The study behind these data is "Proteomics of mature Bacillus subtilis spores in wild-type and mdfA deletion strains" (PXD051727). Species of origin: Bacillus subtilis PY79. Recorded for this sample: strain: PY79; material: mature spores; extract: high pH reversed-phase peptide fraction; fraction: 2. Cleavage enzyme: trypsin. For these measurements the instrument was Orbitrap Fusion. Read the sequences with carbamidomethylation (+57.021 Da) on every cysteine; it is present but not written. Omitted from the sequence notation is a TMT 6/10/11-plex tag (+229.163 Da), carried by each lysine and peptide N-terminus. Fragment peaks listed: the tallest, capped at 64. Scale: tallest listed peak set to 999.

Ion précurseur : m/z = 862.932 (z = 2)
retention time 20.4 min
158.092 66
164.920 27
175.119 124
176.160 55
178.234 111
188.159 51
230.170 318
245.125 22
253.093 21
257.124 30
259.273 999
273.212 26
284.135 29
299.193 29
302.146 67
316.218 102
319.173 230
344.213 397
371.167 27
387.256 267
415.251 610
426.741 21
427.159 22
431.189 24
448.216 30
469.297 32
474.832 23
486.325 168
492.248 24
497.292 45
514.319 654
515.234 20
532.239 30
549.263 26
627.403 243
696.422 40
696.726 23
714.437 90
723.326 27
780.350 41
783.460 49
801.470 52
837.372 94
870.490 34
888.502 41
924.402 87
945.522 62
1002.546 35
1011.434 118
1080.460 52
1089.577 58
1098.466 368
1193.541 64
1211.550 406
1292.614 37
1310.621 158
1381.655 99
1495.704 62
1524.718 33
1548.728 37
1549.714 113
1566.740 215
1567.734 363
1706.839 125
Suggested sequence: NAVISSSGGSSTEGSR
Match confidence: very strong, 99%
Other possibilities: nothing close
Formula: C65[13C]4H118N21[15N]O29 | Calculated monoisotopic mass: 1723.8540 Da | Matched intensity: 68% | Bonds covered: 14 of 15 | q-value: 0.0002 | Taxon: Bacillus subtilis | Precursor neutral mass: 1723.849 Da
Identified fragments: 158.09 (y1-NH3), 175.12 (y1), 230.17 (intact tag), 245.13 (y2-NH3), 302.15 (y3-NH3), 316.22 (a1), 319.17 (y3), 344.21 (b1), 387.26 (a2), 415.25 (b2), 431.19 (y4-NH3), 448.22 (y4), 486.33 (a3), 497.29 (b3-NH3), 514.32 (b3), 532.24 (y5-NH3), 549.26 (y5), 627.40 (b4), 696.42 (b5-H2O), 714.44 (b5), 723.33 (y7), 780.35 (y8), 783.46 (b6-H2O), 801.47 (b6), 837.37 (y9), 870.49 (b7-H2O), 888.50 (b7), 924.40 (y10), 945.52 (b8), 1002.55 (b9), 1011.43 (y11), 1080.46 (y12-H2O), 1089.58 (b10), 1098.47 (y12), 1193.54 (y13-H2O), 1211.55 (y13), 1292.61 (y14-H2O), 1310.62 (y14), 1381.66 (y15)